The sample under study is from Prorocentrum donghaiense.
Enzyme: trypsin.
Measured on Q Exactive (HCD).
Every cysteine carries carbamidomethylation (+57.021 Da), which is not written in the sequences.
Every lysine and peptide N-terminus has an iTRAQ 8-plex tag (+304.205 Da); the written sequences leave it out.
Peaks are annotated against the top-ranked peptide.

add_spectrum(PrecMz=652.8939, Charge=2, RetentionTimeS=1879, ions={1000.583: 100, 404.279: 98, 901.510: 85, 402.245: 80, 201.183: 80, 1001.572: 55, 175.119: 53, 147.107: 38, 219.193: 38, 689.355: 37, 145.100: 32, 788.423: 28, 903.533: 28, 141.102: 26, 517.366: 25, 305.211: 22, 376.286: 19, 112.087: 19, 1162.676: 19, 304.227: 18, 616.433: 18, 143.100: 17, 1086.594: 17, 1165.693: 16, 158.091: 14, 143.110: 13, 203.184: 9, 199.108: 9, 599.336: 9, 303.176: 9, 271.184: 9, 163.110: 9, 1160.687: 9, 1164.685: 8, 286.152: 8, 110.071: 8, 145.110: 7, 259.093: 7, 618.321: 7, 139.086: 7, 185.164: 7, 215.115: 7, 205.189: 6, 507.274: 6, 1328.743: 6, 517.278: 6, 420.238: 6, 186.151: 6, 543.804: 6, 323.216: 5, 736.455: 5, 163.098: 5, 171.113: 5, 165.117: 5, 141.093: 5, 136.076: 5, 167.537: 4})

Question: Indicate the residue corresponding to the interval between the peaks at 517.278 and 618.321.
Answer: The two peaks differ by 101.043; this matches threonine (T), residue mass 101.048.

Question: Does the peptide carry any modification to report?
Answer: No modification to report.

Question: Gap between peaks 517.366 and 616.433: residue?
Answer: A difference of 99.067 is observed; it matches valine (V), residue mass 99.068.

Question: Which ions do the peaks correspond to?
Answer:
175.119  y1
303.176  y3
402.245  y4
517.278  y5
618.321  y6
689.355  y7
788.423  y8
901.510  y9
404.279  b1
517.366  b2
616.433  b3
903.533  b6
158.091  y1-NH3
215.115  y2-NH3
286.152  y3-NH3
376.286  a1
171.113  int(VA)
112.087  Imm-R-NH3
305.211  whole tag

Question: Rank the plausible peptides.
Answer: VLVATDVAGR
ID confidence: near certain, 99%

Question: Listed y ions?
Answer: y1, y3, y4, y5, y6, y7, y8 and y9.

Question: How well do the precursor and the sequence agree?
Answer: The error is -2.6 ppm, given a calculated m/z of 652.8956.

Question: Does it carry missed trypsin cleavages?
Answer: Zero missed sites.